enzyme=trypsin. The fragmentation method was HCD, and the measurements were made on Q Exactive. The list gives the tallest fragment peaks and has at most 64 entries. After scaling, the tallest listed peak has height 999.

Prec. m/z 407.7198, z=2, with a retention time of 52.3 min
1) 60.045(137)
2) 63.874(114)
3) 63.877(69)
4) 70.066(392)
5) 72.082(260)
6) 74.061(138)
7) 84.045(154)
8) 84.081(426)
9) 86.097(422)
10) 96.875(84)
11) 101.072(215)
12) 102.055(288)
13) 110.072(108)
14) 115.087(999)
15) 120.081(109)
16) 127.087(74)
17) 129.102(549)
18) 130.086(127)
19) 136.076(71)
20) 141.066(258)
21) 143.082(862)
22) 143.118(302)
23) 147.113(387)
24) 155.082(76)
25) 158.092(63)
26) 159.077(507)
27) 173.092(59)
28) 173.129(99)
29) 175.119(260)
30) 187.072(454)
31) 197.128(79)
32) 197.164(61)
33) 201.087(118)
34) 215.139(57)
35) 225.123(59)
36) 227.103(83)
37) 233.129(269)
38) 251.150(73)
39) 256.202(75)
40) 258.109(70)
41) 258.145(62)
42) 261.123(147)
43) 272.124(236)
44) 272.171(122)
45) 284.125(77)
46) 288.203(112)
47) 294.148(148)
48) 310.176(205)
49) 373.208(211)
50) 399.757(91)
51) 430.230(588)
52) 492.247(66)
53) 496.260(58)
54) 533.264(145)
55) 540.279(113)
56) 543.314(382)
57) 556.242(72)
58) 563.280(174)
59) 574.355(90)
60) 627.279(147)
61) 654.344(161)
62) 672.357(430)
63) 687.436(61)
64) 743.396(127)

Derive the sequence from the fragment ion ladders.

Neutral mass 813.425 Da (precursor m/z 407.7198, 2+).

We read the y series from the C-terminus, starting from water plus a proton (19.018):
y1 147.113: +128.095 = K
y3 373.208: +226.095 = a mass that would fit E + P
y4 430.230: +57.022 = G
y5 543.314: +113.084 = L/I
y6 672.357: +129.043 = E
y7 743.396: +71.039 = A
Remaining mass between the last y ion and MH+: 71.04 = A

b-ion series, N-terminus onward, starting at 1.007 (a proton):
b2 143.082: +142.075 = a mass that would fit A + A
b3 272.124: +129.042 = E

So far the sequence reads AAELG[gap 226.095]K, with masses in place of the unread parts. Any L could be I.

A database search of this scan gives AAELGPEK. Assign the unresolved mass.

PE accounts for the 226.095 gap (calc. 226.095).
Peptide mass: 813.423 Da (calculated).

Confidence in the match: 99%
Fragment matches:
147.113 → y1
373.208 → y3
430.230 → y4
543.314 → y5
672.357 → y6
743.396 → y7
143.082 → b2
272.124 → b3
129.102 → y1-18
130.086 → y1-17
258.145 → y2-18
654.344 → y6-18
115.087 → a2
127.087 → internal GP-28
155.082 → internal GP
173.092 → internal AE-28
201.087 → internal AE
227.103 → internal PE
284.125 → internal GPE
70.066 → P immonium
84.045 → E-18 immonium
84.081 → K-17 immonium
86.097 → L/I immonium
102.055 → E immonium